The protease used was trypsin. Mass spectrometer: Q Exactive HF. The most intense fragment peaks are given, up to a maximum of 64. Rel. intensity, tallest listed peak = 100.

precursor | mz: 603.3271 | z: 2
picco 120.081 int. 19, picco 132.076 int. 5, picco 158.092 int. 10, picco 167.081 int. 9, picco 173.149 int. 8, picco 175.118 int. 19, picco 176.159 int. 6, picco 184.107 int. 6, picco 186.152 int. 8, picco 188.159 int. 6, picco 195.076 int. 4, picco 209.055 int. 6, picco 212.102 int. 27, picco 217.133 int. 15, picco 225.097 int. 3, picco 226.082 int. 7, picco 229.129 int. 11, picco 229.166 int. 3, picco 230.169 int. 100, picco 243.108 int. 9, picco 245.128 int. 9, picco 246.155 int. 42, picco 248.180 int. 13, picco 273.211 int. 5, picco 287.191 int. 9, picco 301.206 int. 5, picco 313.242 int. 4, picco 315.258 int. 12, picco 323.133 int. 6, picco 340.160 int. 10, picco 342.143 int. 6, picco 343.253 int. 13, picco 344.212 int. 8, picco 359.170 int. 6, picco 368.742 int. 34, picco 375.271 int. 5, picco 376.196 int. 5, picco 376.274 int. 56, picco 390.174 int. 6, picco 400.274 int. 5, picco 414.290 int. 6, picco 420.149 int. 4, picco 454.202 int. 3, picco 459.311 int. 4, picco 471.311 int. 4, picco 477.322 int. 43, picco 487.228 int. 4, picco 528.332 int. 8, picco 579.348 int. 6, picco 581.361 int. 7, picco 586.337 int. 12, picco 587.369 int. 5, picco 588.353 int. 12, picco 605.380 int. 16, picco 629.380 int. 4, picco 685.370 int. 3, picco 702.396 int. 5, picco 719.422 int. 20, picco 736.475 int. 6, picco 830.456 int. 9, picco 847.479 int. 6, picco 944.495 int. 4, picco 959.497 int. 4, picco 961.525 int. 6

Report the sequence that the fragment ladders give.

From precursor m/z 603.3271 and charge 2+, the neutral mass comes to 1204.640 Da.

The y ions, taken from the C-terminus, build up from water plus a proton (19.018):
y1 376.274: +357.256 = K(+229.16)
y2 477.322: +101.048 = T
y3 605.380: +128.058 = Q
y4 719.422: +114.042 = N
y5 847.479: +128.057 = Q
y6 961.525: +114.046 = N
Difference between MH+ and the last y ion: 244.12 = possibly F + P, or L/I + M

b ions read from the N-terminal end; the starting point is a proton (1.007):
b2 245.128: +244.121 = possibly F + P, or L/I + M
b3 359.170: +114.042 = N
b4 487.228: +128.058 = Q

Together the steps give [gap 244.121]NQNQTK[TMT6plex], with each open stretch written as its mass.

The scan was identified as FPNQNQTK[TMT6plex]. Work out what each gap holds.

244.121: FP, 244.121 by calculation
Whole peptide: calculated 1204.640 Da, measured 1204.640.

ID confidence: confident, 99%
Fragment ions:
tag ion	230.169
y1	376.274
y2	477.322
y4	719.422
F immonium	120.081
y3	605.380
a2	217.133
y3-NH3	588.353
int. PNQ	340.160
y5-NH3	830.456
b2	245.128
y6	961.525
b3	359.170
b3-NH3	342.143
y5	847.479
y4-NH3	702.396
y3-H2O	587.369
y6-NH3	944.495
y2-H2O	459.311
b4	487.228
int. PNQN	454.202